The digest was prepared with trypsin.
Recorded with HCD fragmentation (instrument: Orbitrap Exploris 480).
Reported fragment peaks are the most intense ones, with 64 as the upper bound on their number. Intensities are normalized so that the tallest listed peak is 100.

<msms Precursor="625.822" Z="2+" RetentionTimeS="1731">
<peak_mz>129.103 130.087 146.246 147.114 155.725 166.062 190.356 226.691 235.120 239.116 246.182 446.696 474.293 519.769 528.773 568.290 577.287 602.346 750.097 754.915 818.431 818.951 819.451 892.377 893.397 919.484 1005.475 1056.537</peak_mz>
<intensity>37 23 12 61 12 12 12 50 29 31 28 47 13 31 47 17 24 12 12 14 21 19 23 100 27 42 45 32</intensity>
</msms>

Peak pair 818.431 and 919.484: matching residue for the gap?
A difference of 101.053 is observed; it matches threonine (T), residue mass 101.048.

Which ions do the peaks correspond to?
y1-H2O at 129.103, y1-NH3 at 130.087, y1 at 147.114, int PH at 235.120, int HT at 239.116, y2 at 246.182, b8^2+ at 446.696, y4 at 474.293, y9-H2O^2+ at 519.769, y9^2+ at 528.773, y10-H2O^2+ at 568.290, y10^2+ at 577.287, y5 at 602.346, y7 at 818.431, b8 at 892.377, y8 at 919.484, b9 at 1005.475, y9 at 1056.537

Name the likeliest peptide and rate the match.
- PPHTTDQDLVK	very strong